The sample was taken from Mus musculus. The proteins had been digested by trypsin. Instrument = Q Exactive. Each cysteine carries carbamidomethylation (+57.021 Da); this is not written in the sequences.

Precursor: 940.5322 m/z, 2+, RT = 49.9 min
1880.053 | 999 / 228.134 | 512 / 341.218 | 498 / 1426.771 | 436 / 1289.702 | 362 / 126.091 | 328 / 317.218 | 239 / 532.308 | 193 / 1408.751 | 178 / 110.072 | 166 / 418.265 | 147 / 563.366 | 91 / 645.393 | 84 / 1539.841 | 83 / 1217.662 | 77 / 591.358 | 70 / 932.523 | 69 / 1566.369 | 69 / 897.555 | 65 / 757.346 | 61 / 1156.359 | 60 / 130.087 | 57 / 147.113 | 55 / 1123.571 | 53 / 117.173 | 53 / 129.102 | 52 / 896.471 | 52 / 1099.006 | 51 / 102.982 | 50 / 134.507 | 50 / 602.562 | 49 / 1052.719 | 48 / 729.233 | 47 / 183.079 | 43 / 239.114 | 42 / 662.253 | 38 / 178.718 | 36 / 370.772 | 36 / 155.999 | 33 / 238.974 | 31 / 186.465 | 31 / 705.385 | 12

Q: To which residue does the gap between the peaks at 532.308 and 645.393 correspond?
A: Here the gap is 113.085, a match for leucine or isoleucine (L/I) with its residue mass of 113.084.

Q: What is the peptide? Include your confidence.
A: VQLLHTQNTSLINTK[Acetyl]K (99%)

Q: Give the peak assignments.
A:
* 1880.053 = prec
* 228.134 = b2
* 341.218 = b3
* 1426.771 = y12
* 1289.702 = y11
* 126.091 = Imm-K(ac)-NH3
* 317.218 = y2
* 532.308 = y4
* 1408.751 = y12-H2O
* 110.072 = Imm-H
* 418.265 = y3
* 563.366 = a5
* 645.393 = y5
* 1539.841 = y13
* 1217.662 = b11-H2O
* 591.358 = b5
* 130.087 = y1-NH3
* 147.113 = y1
* 129.102 = y1-H2O
* 239.114 = internal HT

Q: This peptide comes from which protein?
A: Myosin-2 (Myh2, G3UW82), residues 1720 to 1735 (shared; other genes: 3).